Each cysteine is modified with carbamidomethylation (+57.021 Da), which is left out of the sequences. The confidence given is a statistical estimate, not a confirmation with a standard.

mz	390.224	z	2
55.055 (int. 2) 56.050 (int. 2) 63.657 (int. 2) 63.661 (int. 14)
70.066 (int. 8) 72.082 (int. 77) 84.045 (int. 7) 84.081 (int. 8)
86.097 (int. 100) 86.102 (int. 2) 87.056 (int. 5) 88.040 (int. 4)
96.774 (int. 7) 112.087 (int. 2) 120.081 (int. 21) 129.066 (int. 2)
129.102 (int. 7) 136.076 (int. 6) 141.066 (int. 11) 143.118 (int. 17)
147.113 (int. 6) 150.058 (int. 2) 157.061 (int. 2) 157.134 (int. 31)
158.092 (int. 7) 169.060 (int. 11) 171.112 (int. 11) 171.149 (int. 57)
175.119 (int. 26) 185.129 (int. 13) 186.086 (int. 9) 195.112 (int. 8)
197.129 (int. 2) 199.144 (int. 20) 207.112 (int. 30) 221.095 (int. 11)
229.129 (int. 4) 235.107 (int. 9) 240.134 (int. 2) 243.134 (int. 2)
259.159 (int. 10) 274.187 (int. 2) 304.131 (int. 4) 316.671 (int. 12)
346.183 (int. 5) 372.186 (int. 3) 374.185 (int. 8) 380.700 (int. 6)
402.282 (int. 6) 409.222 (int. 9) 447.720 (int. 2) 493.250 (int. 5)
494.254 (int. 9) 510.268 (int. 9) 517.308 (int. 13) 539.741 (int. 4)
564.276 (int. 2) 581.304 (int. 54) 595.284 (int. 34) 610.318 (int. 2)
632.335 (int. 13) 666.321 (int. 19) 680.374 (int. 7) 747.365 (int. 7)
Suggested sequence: VVAYTAR
Confidence: 95%
Close rivals: n/a
Modifications: none
Formula: C35H58N10O10
Matched intensity: 33%
Backbone bonds with an ion: 4 of 6
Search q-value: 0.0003
Residues whose order the peaks leave open: Y4-A6
Assignments: {"175.119": "y(1)+", "510.268": "y(4)+", "581.304": "y(5)+", "680.374": "y(6)+", "199.144": "b(2)+", "158.092": "y(1)-NH3+", "229.129": "y(2)-NH3+", "564.276": "y(5)-NH3+", "171.149": "a(2)+", "72.082": "immonium V", "112.087": "immonium R-NH3", "136.076": "immonium Y"}
Probable second peptide in the scan: ANSFDDDKVR (3+), giving b(2)+ 186.086, y(2)+ 274.187, y(3)+ 402.282, y(4)+ 517.308, y(5)+ 632.335, y(6)+ 747.365

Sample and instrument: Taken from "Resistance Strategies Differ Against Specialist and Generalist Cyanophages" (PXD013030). Sample conditions: organism: Synechococcus; treatment: cyanophage infection. Peptides were generated by digestion with trypsin. Instrument and fragmentation method: Q Exactive, HCD.